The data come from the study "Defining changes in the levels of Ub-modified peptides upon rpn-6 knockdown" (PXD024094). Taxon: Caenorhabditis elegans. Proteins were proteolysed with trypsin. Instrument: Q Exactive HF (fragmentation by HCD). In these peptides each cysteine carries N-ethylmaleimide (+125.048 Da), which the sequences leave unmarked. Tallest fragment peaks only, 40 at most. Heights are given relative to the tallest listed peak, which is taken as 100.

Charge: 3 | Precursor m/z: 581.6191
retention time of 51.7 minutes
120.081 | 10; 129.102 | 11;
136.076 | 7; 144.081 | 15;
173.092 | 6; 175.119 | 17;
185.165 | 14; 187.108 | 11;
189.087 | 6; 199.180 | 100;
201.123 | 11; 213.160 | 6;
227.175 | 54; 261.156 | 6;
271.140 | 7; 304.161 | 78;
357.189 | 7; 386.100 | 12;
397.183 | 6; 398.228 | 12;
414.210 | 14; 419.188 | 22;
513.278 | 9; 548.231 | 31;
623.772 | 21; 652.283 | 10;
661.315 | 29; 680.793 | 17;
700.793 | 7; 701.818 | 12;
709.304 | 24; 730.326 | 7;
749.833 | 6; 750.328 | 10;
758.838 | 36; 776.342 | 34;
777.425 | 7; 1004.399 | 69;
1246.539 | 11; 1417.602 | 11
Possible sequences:
* ILVGNK(gg)CDLEDER | 99%
Modified residues: a diglycine remnant of ubiquitin on K6 | Elemental formula: C72H119N21O27S | Monoisotopic mass: 1741.8305 Da | Share of listed intensity explained: 81% | Cleavages seen: 11 of 12 | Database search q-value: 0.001 | Precursor neutral mass: 1741.835 Da | Peptide ends: one end was not made by the enzyme
What each peak is: 175.12: y1 | 304.16: y2 | 419.19: y3 | 548.23: y4 | 661.32: y5 | 776.34: y6 | 1004.40: y7 | 1246.54: y8 | 623.77: y8 2+ | 680.79: y9 2+ | 1417.60: y10 | 709.30: y10 2+ | 758.84: y11 2+ | 227.18: b2 | 700.79: y10-NH3 2+ | 749.83: y11-H2O 2+ | 750.33: y11-NH3 2+ | 199.18: a2 | 185.17: internal LV-CO | 213.16: internal LV | 271.14: internal VGN | 357.19: internal NK(gg) | 414.21: internal GNK(gg) | 513.28: internal VGNK(gg)